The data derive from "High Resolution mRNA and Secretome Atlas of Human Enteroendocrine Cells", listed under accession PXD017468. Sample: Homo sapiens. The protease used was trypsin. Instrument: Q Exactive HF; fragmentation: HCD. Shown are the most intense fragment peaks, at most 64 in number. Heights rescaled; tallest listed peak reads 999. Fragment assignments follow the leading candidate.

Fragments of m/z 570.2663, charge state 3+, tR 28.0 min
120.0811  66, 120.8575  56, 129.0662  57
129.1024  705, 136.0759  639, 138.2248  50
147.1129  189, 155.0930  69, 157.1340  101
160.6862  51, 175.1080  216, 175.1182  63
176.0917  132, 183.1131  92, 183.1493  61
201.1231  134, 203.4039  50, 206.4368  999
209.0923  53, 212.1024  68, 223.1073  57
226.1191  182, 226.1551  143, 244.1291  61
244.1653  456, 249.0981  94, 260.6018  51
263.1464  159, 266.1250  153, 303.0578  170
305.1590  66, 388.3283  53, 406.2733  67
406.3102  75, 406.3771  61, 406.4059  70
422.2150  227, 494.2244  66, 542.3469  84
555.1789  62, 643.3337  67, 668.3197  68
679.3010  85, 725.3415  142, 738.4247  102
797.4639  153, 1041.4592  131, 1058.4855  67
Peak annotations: 175.1080 is y2; 266.1250 is b2; 422.2150 is b4; 668.3197 is b6; 725.3415 is b7; 1041.4592 is b10; 249.0981 is b2-17; 494.2244 is internal KDSY; 136.0759 is Y immonium
ID: HQGVM(+15.99)VGMGQKDSYVG
Reliability: fairly confident
Modified residues: oxidation on M5 | Mass error: +3.6 ppm | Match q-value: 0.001 | Observed mass: 1707.777 Da